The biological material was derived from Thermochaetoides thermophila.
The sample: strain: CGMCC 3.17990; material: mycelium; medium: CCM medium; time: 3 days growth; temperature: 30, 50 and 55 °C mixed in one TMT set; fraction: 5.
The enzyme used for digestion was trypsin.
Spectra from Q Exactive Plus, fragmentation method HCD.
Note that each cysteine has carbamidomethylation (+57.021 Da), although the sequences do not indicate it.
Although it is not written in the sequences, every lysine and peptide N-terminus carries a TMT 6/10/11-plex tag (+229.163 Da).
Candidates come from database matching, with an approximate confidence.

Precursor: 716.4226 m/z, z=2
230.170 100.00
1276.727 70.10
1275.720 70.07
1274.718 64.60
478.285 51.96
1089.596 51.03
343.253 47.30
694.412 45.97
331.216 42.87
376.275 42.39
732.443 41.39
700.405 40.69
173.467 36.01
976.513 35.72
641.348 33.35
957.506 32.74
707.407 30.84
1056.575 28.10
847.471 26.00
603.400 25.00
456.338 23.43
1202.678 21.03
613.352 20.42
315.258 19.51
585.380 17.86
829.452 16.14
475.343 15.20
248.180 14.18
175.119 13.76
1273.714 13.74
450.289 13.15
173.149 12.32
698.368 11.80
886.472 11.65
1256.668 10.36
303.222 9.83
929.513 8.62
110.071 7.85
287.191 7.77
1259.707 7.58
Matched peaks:
376.275 y1 +K
475.343 y2 +V
603.400 y4 +GA
732.443 y5 +E
847.471 y6 +D
976.513 y7 +E
1089.596 y8 +I
343.253 b1 +L
456.338 b2 +I
585.380 b3 +E
700.405 b4 +D
829.452 b5 +E
886.472 b6 +G
957.506 b7 +A
1056.575 b8 +V
315.258 a1
929.513 a7
230.170 tag ion
Peptide: LIEDEGAVK
Conf.: near certain
Competing matches: -
PTMs: only the fixed ones
Matched intensity: 49%
Backbone bonds with an ion: 8 of 8
Organism: Chaetomium thermophilum
Observed mass: 1430.831 Da